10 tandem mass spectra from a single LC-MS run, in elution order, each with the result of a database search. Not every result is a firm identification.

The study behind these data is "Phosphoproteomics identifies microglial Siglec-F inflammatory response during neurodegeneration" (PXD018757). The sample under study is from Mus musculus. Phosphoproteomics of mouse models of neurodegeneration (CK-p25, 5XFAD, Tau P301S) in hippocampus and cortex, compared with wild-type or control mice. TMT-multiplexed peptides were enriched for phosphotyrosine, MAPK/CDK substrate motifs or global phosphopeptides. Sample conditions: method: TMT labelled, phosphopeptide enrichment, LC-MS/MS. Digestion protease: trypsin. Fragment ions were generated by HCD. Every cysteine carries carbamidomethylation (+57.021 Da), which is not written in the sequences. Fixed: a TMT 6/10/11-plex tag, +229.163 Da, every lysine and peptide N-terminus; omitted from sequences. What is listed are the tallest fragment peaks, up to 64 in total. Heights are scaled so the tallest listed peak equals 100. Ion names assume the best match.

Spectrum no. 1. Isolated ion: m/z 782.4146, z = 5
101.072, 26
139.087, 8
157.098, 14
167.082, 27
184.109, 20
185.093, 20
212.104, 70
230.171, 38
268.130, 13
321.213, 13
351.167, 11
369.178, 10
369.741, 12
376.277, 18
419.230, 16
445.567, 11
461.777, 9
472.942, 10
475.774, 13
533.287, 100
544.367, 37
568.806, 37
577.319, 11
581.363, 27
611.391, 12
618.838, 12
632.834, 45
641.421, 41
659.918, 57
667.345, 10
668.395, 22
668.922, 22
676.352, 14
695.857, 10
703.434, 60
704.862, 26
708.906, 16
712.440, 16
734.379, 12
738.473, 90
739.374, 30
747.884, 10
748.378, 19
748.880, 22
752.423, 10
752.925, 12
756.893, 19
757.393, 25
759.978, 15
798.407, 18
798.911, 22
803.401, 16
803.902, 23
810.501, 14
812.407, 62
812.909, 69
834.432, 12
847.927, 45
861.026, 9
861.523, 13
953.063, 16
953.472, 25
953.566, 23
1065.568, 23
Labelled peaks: y1 +K at 376.277 | y3 +PA at 544.367 | y4 +P at 641.421 | y4(2+) at 321.213 | y5 +P at 738.473 | y5(2+) at 369.741 | y9(2+) at 708.906 | y9(3+) at 472.942 | y10(2+) +S at 752.423 | b5(2+) at 419.230 | b6(2+) +I at 475.774 | b7 +D at 1065.568 | b7(2+) at 533.287 | b8(2+) +A at 568.806 | b9(2+) +Q at 632.834 | b10(2+) +S at 676.352 | b11(2+) +G at 704.862 | b12(2+) +S at 748.378 | b13(2+) +Q at 812.407 | b14(2+) +A at 847.927 | b16(2+) +PN at 953.472 | y8-H3PO4(2+) at 611.391 | y9-H3PO4(2+) at 659.918 | y10-H3PO4(2+) at 703.434 | y11-H3PO4(2+) at 759.978 | y12-H3PO4(2+) at 810.501 | y13-H3PO4(2+) at 861.026 | y15-H3PO4(2+) at 953.063 | b10-H2O(2+) at 667.345 | b11-H2O(2+) at 695.857 | b12-H2O(2+) at 739.374 | b13-H2O(2+) at 803.401 | b13-NH3(2+) at 803.902 | internal-PS-CO at 157.098 | internal-PS-H2O at 167.082 | internal-PN-CO at 184.109 | internal-PS at 185.093 | internal-PN at 212.104 | Q immonium at 101.072 | whole tag at 230.171 | b12(2+)+i at 748.880 | y10(2+)+i at 752.925 | b13(2+)+i at 812.909 | y13-H3PO4(2+)+i at 861.523 | y15-H3PO4(2+)+i at 953.566
Proposed peptide: REHANIDAQSGSQAPNPSTTISPGKS(+79.97)PPPAK
Certainty: 95%
PTMs: phosphorylation on S26 | Species: Mus musculus | Order taken from the database: R1-N5, P15-N16, P17-I21, P23-S26, P29-A30

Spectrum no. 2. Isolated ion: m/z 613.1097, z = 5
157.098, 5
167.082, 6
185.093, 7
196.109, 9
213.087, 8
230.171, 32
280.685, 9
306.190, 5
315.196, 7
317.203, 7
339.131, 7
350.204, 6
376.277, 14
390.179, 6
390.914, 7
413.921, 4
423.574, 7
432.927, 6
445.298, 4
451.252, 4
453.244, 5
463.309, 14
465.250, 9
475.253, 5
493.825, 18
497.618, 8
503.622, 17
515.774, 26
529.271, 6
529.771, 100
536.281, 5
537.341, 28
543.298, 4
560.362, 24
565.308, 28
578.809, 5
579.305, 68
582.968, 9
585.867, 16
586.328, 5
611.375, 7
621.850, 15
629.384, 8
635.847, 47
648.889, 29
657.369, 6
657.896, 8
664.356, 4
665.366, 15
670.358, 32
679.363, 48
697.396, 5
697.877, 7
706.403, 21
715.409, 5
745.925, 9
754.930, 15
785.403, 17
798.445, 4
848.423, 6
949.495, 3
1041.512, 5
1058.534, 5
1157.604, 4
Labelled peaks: y1 +K at 376.277 | y2 +S at 463.309 | y3 +P at 560.362 | y3(2+) at 280.685 | y6(2+) +SKS(+79.97) at 586.328 | y7(3+) +P at 423.574 | b1 +S at 317.203 | b3 +PE at 543.298 | b4(2+) +R at 350.204 | b6(2+) +TE at 465.250 | b7 +E at 1058.534 | b7(2+) at 529.771 | b8 +V at 1157.604 | b8(2+) at 579.305 | b9(2+) +L at 635.847 | b10(2+) +S at 679.363 | b12(2+) +PD at 785.403 | y2-H2O at 445.298 | y4-H3PO4 at 629.384 | y4-H3PO4(2+) at 315.196 | y5-H3PO4(2+) at 493.825 | y6-H3PO4(2+) at 537.341 | y7-H3PO4(2+) at 585.867 | y9-H3PO4(2+) at 697.877 | b7-NH3 at 1041.512 | b10-H2O(2+) at 670.358 | b14-H3PO4(2+) at 848.423 | internal-SP-CO at 157.098 | internal-SP-H2O at 167.082 | internal-SP at 185.093 | internal-PD at 213.087 | whole tag at 230.171
Proposed peptide: SPERTEEVLSPDGS(+79.97)PSKS(+79.97)PSK
Certainty: 90%
Runners-up: SPERTEEVLS(+79.97)PDGSPSKS(+79.97)PSK [10%]
The site of the modification is ambiguous.
PTMs: phosphorylation on S14 and phosphorylation on S18 | Species: Mus musculus | Order taken from the database: P2-E3, T5-E6, P11-D12, G13-S14, S16-S18

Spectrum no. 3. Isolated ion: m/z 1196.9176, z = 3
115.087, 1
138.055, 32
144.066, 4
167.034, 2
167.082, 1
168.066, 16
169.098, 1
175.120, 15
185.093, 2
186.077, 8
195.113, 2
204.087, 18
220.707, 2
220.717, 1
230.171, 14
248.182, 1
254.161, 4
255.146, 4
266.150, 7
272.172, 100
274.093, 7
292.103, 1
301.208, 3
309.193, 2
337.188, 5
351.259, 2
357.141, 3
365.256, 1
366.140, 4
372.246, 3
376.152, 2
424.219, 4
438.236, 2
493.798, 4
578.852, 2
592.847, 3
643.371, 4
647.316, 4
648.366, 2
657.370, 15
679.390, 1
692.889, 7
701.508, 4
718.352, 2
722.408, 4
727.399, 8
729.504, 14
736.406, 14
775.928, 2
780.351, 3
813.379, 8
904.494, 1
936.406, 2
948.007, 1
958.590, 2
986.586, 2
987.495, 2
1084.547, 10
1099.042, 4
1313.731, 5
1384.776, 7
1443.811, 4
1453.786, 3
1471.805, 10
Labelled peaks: y1 +R at 175.120 | y2 +P at 272.172 | y5 +PYD at 647.316 | y6 +A at 718.352 | y9 +PAT at 987.495 | y10 +P at 1084.547 | b1 +A at 301.208 | b2 +A at 372.246 | b3 +K at 729.504 | b3(2+) at 365.256 | b5 +PC at 986.586 | b5(2+) at 493.798 | b7(2+) +PT at 592.847 | b8 +E at 1313.731 | b8(2+) at 657.370 | b9 +A at 1384.776 | b9(2+) at 692.889 | b10 +S at 1471.805 | b10(2+) at 736.406 | b14(2+) at 904.494 | b15(2+) +S at 948.007 | y2-H2O at 254.161 | y2-NH3 at 255.146 | b8-H2O(2+) at 648.366 | b10-H2O at 1453.786 | b10-H2O(2+) at 727.399 | b11-H2O(2+) at 775.928 | a3 at 701.508 | a5 at 958.590 | a10 at 1443.811 | internal-SP-H2O at 167.082 | internal-PA at 169.098 | internal-SP at 185.093 | internal-PP at 195.113 | internal-PPA at 266.150 | internal-PPAA at 337.188 | internal-PSGD at 357.141 | internal-PYD at 376.152 | internal-PPAAS at 424.219 | internal-PPATA at 438.236 | whole tag at 230.171
Proposed peptide: AAKPCPTEASPPAASPSGDSS(+79.97)PPATAPYDPR
Certainty: 65%
Runners-up: AAKPCPTEASPPAASPSGDS(+79.97)SPPATAPYDPR [15%]; AAKPCPTEASPPAASPS(+79.97)GDSSPPATAPYDPR [10%]
The site of the modification is ambiguous.
Species: Mus musculus

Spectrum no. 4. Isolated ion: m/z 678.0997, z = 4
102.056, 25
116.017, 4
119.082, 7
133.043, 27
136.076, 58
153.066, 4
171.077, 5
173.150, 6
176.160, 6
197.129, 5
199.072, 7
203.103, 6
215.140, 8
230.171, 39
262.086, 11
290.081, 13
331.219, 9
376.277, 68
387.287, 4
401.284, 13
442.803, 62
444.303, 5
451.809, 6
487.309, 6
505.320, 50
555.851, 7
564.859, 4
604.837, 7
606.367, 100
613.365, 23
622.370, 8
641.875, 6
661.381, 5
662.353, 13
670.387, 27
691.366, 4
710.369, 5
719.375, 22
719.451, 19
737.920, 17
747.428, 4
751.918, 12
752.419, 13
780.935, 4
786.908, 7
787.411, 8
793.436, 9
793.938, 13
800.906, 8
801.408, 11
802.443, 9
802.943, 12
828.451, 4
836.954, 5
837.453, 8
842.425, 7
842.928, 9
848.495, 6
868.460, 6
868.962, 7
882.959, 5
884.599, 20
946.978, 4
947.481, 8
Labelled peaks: y1 +K at 376.277 | y2 +E at 505.320 | y3 +T at 606.367 | y4 +I at 719.451 | y5 +E at 848.495 | b1 +T at 331.219 | b2 +I at 444.303 | b3(2+) +K at 401.284 | b6(2+) +T(+79.97)PE at 604.837 | b7(2+) +D at 662.353 | b9(2+) +GG at 719.375 | b10(2+) +Y at 800.906 | y2-H2O at 487.309 | b4-H3PO4 at 884.599 | b4-H3PO4(2+) at 442.803 | b6-H3PO4(2+) at 555.851 | b7-H3PO4(2+) at 613.365 | b8-H3PO4(2+) at 641.875 | b9-H3PO4(2+) at 670.387 | b9-H2O(2+) at 710.369 | b10-H3PO4(2+) at 751.918 | b11-H3PO4(2+) at 802.443 | b11-H2O(2+) at 842.425 | b13-H3PO4(2+) at 946.978 | internal-IT-H2O at 197.129 | internal-IT at 215.140 | internal-TC at 262.086 | internal-CE at 290.081 | E immonium at 102.056 | C(cam) immonium at 133.043 | Y immonium at 136.076 | whole tag at 230.171 | b10-H3PO4(2+)+i at 752.419 | b10(2+)+i at 801.408 | b11-H3PO4(2+)+i at 802.943 | b11-H2O(2+)+i at 842.928 | b13-H3PO4(2+)+i at 947.481
Proposed peptide: TIKT(+79.97)PEDGGYTCEITEK
Certainty: 99%
PTMs: phosphorylation on T4 | Species: Mus musculus | Order taken from the database: T4-E6, T11-C12

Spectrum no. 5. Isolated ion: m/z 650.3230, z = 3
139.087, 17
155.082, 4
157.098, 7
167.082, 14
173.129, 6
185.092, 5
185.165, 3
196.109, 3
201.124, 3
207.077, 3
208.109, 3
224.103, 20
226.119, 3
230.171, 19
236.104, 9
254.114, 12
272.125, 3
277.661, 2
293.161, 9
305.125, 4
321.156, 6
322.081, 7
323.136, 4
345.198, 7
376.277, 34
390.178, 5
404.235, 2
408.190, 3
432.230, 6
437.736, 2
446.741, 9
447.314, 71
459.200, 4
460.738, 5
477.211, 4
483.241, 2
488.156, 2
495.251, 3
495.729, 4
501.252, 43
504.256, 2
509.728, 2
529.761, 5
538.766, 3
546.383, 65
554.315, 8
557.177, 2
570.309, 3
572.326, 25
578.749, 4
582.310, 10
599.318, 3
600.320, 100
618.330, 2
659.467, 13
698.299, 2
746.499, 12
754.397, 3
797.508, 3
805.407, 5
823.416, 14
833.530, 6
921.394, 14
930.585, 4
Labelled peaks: y1 +K at 376.277 | y2 +A at 447.314 | y3 +V at 546.383 | y4 +I at 659.467 | y5 +S at 746.499 | y6 +S at 833.530 | y7 +P at 930.585 | b1 +D at 345.198 | b2 +S at 432.230 | b4 +S(+79.97)V at 698.299 | b3-H3PO4 at 501.252 | b4-H3PO4 at 600.320 | b6-H3PO4 at 754.397 | b7-H3PO4 at 921.394 | a2 at 404.235 | internal-PG at 155.082 | internal-PS-CO at 157.098 | internal-PS-H2O at 167.082 | internal-SI-CO at 173.129 | internal-PS at 185.092 | internal-SI at 201.124 | internal-PSS-H2O at 254.114 | internal-PSS at 272.125 | internal-PGS(+79.97) at 322.081 | whole tag at 230.171
Proposed peptide: DSS(+79.97)VPGS(+79.97)PSSIVAK
Certainty: 98%
PTMs: phosphorylation on S3 and phosphorylation on S7 | Species: Mus musculus | Order taken from the database: S3-V4, P5-S7

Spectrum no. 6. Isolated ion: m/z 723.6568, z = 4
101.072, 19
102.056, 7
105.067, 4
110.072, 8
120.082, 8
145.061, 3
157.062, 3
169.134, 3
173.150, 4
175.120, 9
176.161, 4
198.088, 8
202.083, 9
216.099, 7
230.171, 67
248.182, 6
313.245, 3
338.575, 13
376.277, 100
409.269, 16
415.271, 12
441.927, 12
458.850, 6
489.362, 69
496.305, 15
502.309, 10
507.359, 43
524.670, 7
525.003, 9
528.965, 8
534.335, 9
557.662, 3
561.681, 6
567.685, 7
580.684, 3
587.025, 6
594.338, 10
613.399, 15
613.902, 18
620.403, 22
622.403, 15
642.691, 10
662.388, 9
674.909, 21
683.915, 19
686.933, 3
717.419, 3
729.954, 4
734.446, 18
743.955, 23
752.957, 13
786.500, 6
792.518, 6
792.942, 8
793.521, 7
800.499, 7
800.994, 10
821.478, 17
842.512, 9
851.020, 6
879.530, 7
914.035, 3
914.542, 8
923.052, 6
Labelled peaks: y1 +K at 376.277 | y2 +L at 489.362 | y3 +M at 620.403 | y4 +N at 734.446 | y5 +S at 821.478 | b5(2+) at 662.388 | b5(3+) at 441.927 | b7(2+) +FN at 792.942 | b7(3+) at 528.965 | y4-NH3 at 717.419 | b3-H3PO4(2+) at 507.359 | b5-H3PO4(2+) at 613.399 | b6-H3PO4(2+) at 686.933 | b7-H3PO4(2+) at 743.955 | b8-H3PO4(2+) at 800.499 | b9-H3PO4(2+) at 851.020 | b10-H3PO4(2+) at 879.530 | b11-H3PO4(2+) at 923.052 | internal-GS at 145.061 | internal-SQ-H2O at 198.088 | internal-SN at 202.083 | internal-SQ at 216.099 | Q immonium at 101.072 | F immonium at 120.082 | whole tag at 230.171 | b5-H3PO4(2+)+i at 613.902 | b8-H3PO4(2+)+i at 800.994
Proposed peptide: KKS(+79.97)PDFNLTGSQSNMLK
Certainty: 99%
PTMs: phosphorylation on S3 | Species: Mus musculus | Order taken from the database: K1-D5, F6-N7, L8-Q12

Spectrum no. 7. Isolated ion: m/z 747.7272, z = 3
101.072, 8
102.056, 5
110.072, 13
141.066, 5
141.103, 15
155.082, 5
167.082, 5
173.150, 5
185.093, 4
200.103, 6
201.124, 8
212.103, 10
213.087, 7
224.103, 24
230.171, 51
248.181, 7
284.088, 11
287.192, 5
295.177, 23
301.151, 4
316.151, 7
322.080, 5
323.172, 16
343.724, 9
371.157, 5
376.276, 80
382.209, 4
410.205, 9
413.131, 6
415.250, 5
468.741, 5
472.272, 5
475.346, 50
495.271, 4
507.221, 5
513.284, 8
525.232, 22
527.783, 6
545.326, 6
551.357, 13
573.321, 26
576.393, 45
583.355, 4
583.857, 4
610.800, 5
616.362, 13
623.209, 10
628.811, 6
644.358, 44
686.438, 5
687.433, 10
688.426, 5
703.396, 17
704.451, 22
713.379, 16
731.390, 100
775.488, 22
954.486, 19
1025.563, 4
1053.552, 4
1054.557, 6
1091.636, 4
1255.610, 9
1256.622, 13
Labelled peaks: y1 +K at 376.276 | y2 +V at 475.346 | y3 +T at 576.393 | y4 +Q at 704.451 | y5 +A at 775.488 | b1 +G at 287.192 | b2 +Q at 415.250 | b3 +G at 472.272 | b4 +T at 573.321 | b5 +A at 644.358 | b6 +S at 731.390 | y4-H2O at 686.438 | y4-H2O(2+) at 343.724 | b6-H2O at 713.379 | b9-H3PO4 at 954.486 | b10-H3PO4 at 1053.552 | b12-H3PO4 at 1255.610 | a4 at 545.326 | a5 at 616.362 | a6 at 703.396 | internal-PG at 155.082 | internal-SP-H2O at 167.082 | internal-SP at 185.093 | internal-AQ at 200.103 | internal-TV at 201.124 | internal-AQT at 301.151 | internal-SDL at 316.151 | internal-PGS(+79.97) at 322.080 | internal-PGS(+79.97)VSD at 623.209 | Q immonium at 101.072 | whole tag at 230.171 | b12-H3PO4+i at 1256.622
Proposed peptide: GQGTASPGS(+79.97)VSDLAQTVK
Certainty: 80%
Runners-up: GQGTASPGSVS(+79.97)DLAQTVK [15%]
The site of the modification is ambiguous.
Species: Mus musculus

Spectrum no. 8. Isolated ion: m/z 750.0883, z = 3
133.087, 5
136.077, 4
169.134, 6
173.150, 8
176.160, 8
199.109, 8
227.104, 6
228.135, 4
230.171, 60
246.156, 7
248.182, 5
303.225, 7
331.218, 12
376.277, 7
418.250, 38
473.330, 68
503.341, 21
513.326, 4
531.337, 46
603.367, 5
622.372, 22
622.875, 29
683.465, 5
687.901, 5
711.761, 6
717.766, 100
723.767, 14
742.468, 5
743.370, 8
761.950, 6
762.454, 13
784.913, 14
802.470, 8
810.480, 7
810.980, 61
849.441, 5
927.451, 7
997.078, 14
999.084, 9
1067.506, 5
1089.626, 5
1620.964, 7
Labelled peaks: y1 +K at 376.277 | y2 +P at 473.330 | y4 +PI at 683.465 | y9(2+) at 622.372 | b1 +T at 331.218 | b2 +S at 418.250 | b3 +L at 531.337 | y12-H3PO4(2+) at 761.950 | y13-H3PO4(2+) at 810.480 | b3-H2O at 513.326 | a1 at 303.225 | a3 at 503.341 | Y immonium at 136.077 | whole tag at 230.171 | y9(2+)+i at 622.875
Proposed peptide: TSLPPIS(+79.97)PGRYSPIPK
Certainty: 98%
PTMs: phosphorylation on S7 | Species: Mus musculus | Order taken from the database: P4-S7, P8-S12, P13-I14

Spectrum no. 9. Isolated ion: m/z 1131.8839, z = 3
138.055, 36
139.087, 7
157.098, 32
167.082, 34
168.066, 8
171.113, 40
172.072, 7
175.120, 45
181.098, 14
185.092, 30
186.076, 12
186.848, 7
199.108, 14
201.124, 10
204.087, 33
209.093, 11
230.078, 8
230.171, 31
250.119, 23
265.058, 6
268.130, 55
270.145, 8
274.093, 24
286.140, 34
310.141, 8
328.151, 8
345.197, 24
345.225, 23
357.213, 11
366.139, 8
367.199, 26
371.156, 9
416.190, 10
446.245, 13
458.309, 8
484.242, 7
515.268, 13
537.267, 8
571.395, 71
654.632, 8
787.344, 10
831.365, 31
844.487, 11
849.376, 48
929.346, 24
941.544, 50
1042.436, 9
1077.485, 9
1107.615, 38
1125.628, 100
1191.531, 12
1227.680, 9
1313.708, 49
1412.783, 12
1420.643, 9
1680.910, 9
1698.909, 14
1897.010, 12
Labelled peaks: y1 +R at 175.120 | y3 +GL at 345.225 | y4 +L at 458.309 | y5 +L at 571.395 | y8 +SAD at 844.487 | y9 +P at 941.544 | y11 +PS at 1125.628 | y13 +ST at 1313.708 | y14 +V at 1412.783 | b1 +D at 345.197 | b2 +T at 446.245 | b6 at 929.346 | b7 +I at 1042.436 | y11-H2O at 1107.615 | b3-H3PO4 at 515.268 | b6-H3PO4 at 831.365 | internal-GV at 157.098 | internal-PS-H2O at 167.082 | internal-LG at 171.113 | internal-NG at 172.072 | internal-PT-H2O at 181.098 | internal-PS at 185.092 | internal-PT at 199.108 | internal-TV at 201.124 | internal-ND at 230.078 | internal-GVE-H2O at 268.130 | internal-GVE at 286.140 | internal-EPT-H2O at 310.141 | internal-EPT at 328.151 | internal-PSAD at 371.156 | internal-PTPST at 484.242 | whole tag at 230.171
Proposed peptide: DTS(+79.97)SNDINGGVEPTPSTVSTPSPSADLLGLR
Certainty: 50%
Runners-up: DTSS(+79.97)NDINGGVEPTPSTVSTPSPSADLLGLR [35%]
The site of the modification is ambiguous.
Species: Mus musculus

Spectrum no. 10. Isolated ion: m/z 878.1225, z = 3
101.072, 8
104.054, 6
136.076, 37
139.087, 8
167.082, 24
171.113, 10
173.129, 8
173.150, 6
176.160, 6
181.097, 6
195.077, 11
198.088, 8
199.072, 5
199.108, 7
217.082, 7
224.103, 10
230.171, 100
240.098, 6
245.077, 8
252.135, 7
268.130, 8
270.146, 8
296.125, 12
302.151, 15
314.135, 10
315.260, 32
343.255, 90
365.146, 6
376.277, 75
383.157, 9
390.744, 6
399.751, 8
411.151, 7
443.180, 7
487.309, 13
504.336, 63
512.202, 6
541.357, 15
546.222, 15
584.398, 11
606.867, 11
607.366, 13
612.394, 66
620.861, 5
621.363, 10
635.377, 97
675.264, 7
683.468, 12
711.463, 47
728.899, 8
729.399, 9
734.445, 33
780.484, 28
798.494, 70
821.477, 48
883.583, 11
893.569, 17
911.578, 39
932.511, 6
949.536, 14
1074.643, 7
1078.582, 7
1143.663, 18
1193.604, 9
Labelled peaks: y1 +K at 376.277 | y2 +Q at 504.336 | y3 +M at 635.377 | y4 +V at 734.445 | y5 +S at 821.477 | y6 +Q at 949.536 | y7 +E at 1078.582 | y8 +D at 1193.604 | b1 +L at 343.255 | b3 +PT at 541.357 | b4 +A at 612.394 | b5 +V at 711.463 | b6 +S at 798.494 | b7 +L at 911.578 | b8 +Y at 1074.643 | y2-NH3 at 487.309 | y6-NH3 at 932.511 | b6-H2O at 780.484 | b7-H2O at 893.569 | b9-H3PO4 at 1143.663 | a1 at 315.260 | a4 at 584.398 | a5 at 683.468 | a7 at 883.583 | internal-AV at 171.113 | internal-PT-H2O at 181.097 | internal-TD-H2O at 199.072 | internal-PT at 199.108 | internal-TD at 217.082 | internal-DE at 245.077 | internal-PTA-H2O at 252.135 | internal-PTA at 270.146 | internal-PTD-H2O at 296.125 | internal-PTD at 314.135 | internal-PTDE at 443.180 | Q immonium at 101.072 | M immonium at 104.054 | Y immonium at 136.076 | whole tag at 230.171
Proposed peptide: LPTAVSLYS(+79.97)PTDEQSVMQK
Certainty: 98%
PTMs: phosphorylation on S9 | Species: Mus musculus | Order taken from the database: P2-T3, S9-T11